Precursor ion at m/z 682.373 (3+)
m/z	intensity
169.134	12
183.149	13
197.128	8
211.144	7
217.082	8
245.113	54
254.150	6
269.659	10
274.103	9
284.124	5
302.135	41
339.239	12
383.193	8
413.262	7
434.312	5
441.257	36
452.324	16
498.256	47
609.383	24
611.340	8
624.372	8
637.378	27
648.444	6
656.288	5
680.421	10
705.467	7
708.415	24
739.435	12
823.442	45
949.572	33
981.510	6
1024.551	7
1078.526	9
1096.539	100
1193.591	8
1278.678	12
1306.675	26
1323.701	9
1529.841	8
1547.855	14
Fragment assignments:
int. PV-CO: 169.134
int. PI-CO: 183.149
int. PV: 197.128
int. PI: 211.144
int. DT: 217.082
y2: 245.113
int. PVG: 254.150
b5++: 269.659
int. DTG: 274.103
y3-H2O: 284.124
y3: 302.135
int. PIK: 339.239
y4-H2O: 383.193
a4: 413.262
b4: 441.257
int. PIKI: 452.324
y5: 498.256
a6: 609.383
y6: 611.340
b6: 637.378
int. PIKIPV: 648.444
a7: 680.421
b7: 708.415
y7: 739.435
b8: 823.442
y9: 949.572
b10: 981.510
b11-H2O: 1078.526
b11: 1096.539
b12: 1193.591
a13: 1278.678
b13: 1306.675
b15-H2O: 1529.841
b15: 1547.855
Proposed peptide: VRGQPVADTGDPIKIPVGPE (99%)
Mods: none; Elemental formula: C90H149N25O29; Calculated mass: 2044.0953 Da; Matched intensity: 94%; Bond coverage: 13 of 19; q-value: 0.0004; Protein: ATP synthase subunit beta, mitochondrial (atp-2, P46561); Residues: 129-148; Protein's organism: Caenorhabditis elegans; Order not fixed by the main ion series: V1-Q4, T9-G10, P16-V17, P19-E20

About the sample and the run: The material is from Caenorhabditis elegans. Sample details: strain: syp-4::ha(ie29); gfp::cosa-1(meIs8); genotype: HA-tagged SYP-4, GFP-tagged COSA-1; material: meiotic nuclei from germline; time: young adult (48 hours after L1); medium: peptone-enriched nematode growth medium with E. coli OP50; treatment: bait: anti-HA antibody (SYP-4::HA); extract: anti-HA immunoprecipitation, in-gel digestion. Proteolysis: chymotrypsin.